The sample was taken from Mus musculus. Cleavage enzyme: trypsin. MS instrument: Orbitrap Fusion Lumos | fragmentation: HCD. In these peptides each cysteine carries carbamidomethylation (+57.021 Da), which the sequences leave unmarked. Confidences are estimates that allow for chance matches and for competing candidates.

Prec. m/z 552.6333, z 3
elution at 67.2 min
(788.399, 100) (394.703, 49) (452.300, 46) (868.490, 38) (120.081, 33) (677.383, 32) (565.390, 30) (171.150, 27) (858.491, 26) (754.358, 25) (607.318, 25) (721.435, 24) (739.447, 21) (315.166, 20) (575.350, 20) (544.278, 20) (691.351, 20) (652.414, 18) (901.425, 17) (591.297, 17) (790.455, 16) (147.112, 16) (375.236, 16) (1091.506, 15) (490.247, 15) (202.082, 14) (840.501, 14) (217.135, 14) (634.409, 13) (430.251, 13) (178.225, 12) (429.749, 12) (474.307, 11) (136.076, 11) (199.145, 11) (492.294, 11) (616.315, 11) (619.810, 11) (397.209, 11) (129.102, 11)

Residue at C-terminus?
Lysine (K).

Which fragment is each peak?
F immonium: 120.081
y1-H2O: 129.102
Y immonium: 136.076
y1: 147.112
internal VV-CO: 171.150
internal VV: 199.145
y6^2: 394.703
y3: 397.209
b4: 452.300
y4: 544.278
b6-H2O: 634.409
b6: 652.414
y5: 691.351
b7-H2O: 721.435
b7: 739.447
y6: 788.399
a8: 840.501
b8: 868.490
y9: 1091.506

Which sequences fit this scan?
RPVVISSEPFFYSK
Assignment confidence: confident, 99%
Likely co-fragmented peptide: GFFYTPMSR [z=2] - y4 490.247, y5 591.297, y6 754.358, y7 901.425